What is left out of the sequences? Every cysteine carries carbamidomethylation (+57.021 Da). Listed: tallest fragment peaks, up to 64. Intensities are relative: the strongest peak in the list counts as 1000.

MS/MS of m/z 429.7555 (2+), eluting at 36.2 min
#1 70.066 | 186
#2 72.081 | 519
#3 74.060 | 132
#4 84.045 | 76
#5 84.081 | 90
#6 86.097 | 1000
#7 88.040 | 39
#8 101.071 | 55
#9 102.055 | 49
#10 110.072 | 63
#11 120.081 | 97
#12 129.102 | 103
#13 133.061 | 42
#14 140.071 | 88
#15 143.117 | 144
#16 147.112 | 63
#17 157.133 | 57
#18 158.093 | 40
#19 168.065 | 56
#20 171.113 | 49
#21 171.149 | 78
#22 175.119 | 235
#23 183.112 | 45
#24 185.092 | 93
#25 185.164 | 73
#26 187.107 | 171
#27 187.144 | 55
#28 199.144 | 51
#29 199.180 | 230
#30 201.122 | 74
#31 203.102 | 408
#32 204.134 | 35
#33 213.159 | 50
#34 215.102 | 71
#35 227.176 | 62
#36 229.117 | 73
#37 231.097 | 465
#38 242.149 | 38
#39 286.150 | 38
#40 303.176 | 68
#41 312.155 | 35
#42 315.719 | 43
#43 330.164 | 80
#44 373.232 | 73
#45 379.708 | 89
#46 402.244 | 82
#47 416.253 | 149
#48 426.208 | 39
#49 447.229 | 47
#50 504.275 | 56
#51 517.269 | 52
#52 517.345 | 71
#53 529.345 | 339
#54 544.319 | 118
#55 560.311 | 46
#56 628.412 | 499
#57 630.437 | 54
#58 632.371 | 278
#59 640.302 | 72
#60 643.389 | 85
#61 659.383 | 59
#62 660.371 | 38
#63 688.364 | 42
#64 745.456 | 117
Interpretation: TEVLIQR
Estimated confidence: 90%
Modified residues: none | Formula: C37H67N11O12 | Calculated monoisotopic mass: 857.4971 Da | Precursor mass error: -0.7 ppm | Backbone bonds with an ion: 4 of 6 | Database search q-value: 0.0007 | Organism: Amycolatopsis mediterranei
Peak assignments: 175.119 is y1+; 303.176 is y2+; 529.345 is y4+; 628.412 is y5+; 231.097 is b2+; 330.164 is b3+; 158.093 is y1-NH3+; 286.150 is y2-NH3+; 312.155 is b3-H2O+; 74.060 is a1+; 203.102 is a2+; 185.164 is VL-CO internal; 199.180 is LI-CO internal; 201.122 is EV-CO internal; 213.159 is VL internal; 227.176 is LI internal; 229.117 is EV internal; 242.149 is IQ internal; 72.081 is imm. V; 84.045 is imm. E-H2O; 86.097 is imm. L/I; 101.071 is imm. Q; 102.055 is imm. E

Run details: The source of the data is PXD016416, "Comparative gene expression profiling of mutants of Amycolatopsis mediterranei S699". Species of origin: Amycolatopsis mediterranei S699. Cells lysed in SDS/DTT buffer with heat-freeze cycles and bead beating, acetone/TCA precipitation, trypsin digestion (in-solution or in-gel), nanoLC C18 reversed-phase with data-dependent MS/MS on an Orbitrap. Recorded for this sample: material: cells. Enzymatic digestion was performed using trypsin. The data come from Q Exactive.